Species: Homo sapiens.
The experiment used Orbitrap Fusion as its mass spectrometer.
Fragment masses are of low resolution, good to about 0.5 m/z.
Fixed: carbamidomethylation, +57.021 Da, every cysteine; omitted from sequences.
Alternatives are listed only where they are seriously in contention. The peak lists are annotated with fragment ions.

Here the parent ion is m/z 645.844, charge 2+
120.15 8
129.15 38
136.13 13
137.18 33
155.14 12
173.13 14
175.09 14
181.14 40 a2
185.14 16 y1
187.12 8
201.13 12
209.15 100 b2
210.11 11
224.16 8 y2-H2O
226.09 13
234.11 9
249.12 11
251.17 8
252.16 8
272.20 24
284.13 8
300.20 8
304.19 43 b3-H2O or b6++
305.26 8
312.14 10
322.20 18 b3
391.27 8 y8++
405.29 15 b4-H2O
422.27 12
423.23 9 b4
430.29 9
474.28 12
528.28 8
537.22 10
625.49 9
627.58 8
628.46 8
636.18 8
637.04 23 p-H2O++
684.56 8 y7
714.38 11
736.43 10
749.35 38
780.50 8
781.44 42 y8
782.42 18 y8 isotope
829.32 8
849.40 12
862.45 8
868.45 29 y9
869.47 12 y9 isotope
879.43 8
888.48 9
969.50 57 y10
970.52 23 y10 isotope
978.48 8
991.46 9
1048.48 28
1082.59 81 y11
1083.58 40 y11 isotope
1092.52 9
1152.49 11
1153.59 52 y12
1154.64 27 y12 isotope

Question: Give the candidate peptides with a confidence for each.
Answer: HALTSPSLGGQGR[+10.0083] 99%

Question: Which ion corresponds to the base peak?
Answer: The ion observed at m/z 209.15 is b2. It represents the first 2 residues (HA), charge 1+.

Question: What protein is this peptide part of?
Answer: Protein Smaug homolog 2 (SAMD4B, Q5PRF9), residues 603 to 615.